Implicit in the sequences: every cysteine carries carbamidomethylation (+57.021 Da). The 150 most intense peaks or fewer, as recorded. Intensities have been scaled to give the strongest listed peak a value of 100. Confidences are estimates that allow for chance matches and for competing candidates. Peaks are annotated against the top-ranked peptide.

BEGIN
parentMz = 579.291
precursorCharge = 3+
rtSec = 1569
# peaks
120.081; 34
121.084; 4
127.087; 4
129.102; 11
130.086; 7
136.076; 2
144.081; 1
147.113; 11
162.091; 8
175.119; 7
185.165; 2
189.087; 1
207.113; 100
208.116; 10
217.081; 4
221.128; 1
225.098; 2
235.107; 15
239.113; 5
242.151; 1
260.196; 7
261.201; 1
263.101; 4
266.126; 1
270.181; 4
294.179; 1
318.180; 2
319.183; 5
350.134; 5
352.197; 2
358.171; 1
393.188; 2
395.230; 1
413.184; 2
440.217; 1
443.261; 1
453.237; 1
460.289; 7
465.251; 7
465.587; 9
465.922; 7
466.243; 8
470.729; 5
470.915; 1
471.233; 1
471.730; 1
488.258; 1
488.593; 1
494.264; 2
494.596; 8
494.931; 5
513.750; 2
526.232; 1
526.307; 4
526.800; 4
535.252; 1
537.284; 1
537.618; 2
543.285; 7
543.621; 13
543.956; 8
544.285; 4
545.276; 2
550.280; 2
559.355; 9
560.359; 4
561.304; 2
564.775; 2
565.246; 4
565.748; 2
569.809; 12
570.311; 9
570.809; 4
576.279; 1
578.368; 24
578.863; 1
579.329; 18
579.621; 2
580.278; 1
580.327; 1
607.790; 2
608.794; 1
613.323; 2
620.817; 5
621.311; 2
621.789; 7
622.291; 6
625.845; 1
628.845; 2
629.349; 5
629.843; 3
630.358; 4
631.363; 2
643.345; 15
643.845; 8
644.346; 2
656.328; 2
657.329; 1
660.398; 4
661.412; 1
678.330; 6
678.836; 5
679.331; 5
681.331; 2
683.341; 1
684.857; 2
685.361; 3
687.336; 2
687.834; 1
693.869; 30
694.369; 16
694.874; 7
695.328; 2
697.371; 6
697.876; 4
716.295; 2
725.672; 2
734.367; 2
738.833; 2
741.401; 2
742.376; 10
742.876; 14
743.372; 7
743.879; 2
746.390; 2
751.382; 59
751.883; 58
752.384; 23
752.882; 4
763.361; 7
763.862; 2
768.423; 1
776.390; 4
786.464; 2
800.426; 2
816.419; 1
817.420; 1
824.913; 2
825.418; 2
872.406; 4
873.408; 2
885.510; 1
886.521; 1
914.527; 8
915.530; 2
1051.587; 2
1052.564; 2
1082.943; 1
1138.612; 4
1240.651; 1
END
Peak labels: y(1) +K = 147.113; y(2) +L = 260.196; y(6) = 786.464; y(7) +Q = 914.527; y(8) +H = 1051.587; y(9) +S = 1138.612; y(9)²⁺ = 569.809; y(10)²⁺ +F = 643.345; y(11)²⁺ +T = 693.869; y(12)²⁺ +D = 751.382; y(13)²⁺ +F = 824.913; y(13)³⁺ = 550.280; b(2) +SF = 235.107; b(3) +D = 350.134; b(12)²⁺ = 738.833; y(1)-H2O = 129.102; y(1)-NH3 = 130.086; y(9)-NH3²⁺ = 561.304; y(11)-H2O²⁺ = 684.857; y(11)-NH3²⁺ = 685.361; y(12)-H2O²⁺ = 742.376; y(12)-NH3²⁺ = 742.876; a(2) = 207.113; internal DT-CO = 189.087; internal DT = 217.081; internal SH = 225.098; internal FD = 263.101; internal HQ = 266.126; imm F = 120.081; imm F isotope = 121.084; a(2) isotope = 208.116; y(2) isotope = 261.201; y(9)²⁺ isotope = 570.311; y(9)²⁺ 2nd isotope = 570.809; y(10)²⁺ isotope = 643.845; y(10)²⁺ 2nd isotope = 644.346; y(11)²⁺ isotope = 694.369; y(11)²⁺ 2nd isotope = 694.874; y(12)-NH3²⁺ isotope = 743.372; y(12)-NH3²⁺ 2nd isotope = 743.879; y(12)²⁺ isotope = 751.883; y(12)²⁺ 2nd isotope = 752.384; y(12)²⁺ 3rd isotope = 752.882; y(13)²⁺ isotope = 825.418; y(7) isotope = 915.530
Possible sequences:
#1 SFDTFSHQRPCLLK 99%
Modified residues: only the fixed ones | Calculated monoisotopic mass: 1734.8512 Da | Bond coverage: 10 of 13 | Taxon: Homo sapiens

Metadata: This one is from Homo sapiens. Sample details: run type: fraction series; strain: Hep3B; material: cells; health: hepatocellular carcinoma; method: Q Exactive, data-dependent LC-MS/MS; fraction: fraction 11. The experiment used HCD for fragmentation.